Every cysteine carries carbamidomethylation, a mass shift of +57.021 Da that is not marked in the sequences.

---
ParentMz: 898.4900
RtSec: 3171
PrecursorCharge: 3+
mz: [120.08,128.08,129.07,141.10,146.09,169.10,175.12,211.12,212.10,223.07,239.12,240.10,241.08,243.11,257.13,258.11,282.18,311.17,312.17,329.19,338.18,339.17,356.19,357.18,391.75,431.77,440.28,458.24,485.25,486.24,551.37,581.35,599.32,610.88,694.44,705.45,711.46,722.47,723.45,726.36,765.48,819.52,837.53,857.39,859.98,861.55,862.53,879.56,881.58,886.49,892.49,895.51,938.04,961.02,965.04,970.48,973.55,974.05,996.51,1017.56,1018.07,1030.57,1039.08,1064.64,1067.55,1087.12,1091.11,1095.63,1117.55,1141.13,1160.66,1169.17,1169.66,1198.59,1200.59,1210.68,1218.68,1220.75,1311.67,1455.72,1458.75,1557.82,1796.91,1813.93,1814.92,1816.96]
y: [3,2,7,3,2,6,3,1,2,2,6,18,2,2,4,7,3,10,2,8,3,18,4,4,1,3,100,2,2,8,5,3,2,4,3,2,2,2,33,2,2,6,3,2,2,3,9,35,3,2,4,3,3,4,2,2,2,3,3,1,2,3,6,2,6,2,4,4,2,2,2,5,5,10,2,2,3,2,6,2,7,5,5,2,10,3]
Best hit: QQVFIMAATNRPDIIDPAILRPGR isolated at M+1 75%; else Q[+0.9840]QVFIMAATNRPDIIDPAILRPGR 15%
Protein: Nuclear valosin-containing protein-like (NVL, O15381); Organism: Homo sapiens
Fragment annotation for the first candidate: {"y_8++": 440.28, "y_8": 879.56, "b_3-NH3": 339.17, "b_2-NH3": 240.10, "y_8-NH3": 862.53, "y_3": 329.19, "b_4-NH3": 486.24, "y_19++": 1039.08, "b_2-H2O": 239.12, "internal PA": 169.10, "b_16-NH3": 1796.91, "internal PAILR": 551.37, "y_11++": 610.88, "precursor-NH3+++": 892.49, "b_3": 356.19, "b_2": 257.13, "y_20++": 1095.63, "b_3-H2O": 338.18, "y_18++ iso1": 974.05, "y_1": 175.12, "y_17++": 938.04, "y_8-NH3++": 431.77, "y_19-NH3++": 1030.57, "internal PA-CO": 141.10, "F immonium": 120.08, "internal PAI": 282.18, "y_6-NH3": 694.44, "y_22++": 1218.68, "y_5-NH3": 581.35, "b_5-NH3": 599.32, "y_18++": 973.55, "y_3-NH3": 312.17, "b_16": 1813.93, "y_18-NH3++": 965.04, "b_13-NH3": 1455.72, "b_4-H2O": 485.25, "y_11": 1220.75, "y_7-NH3": 765.48, "y_6": 711.46, "y_7++": 391.75}

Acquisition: Biological source: Homo sapiens. Enzymatic digestion was performed using trypsin. Precursors were fragmented using HCD.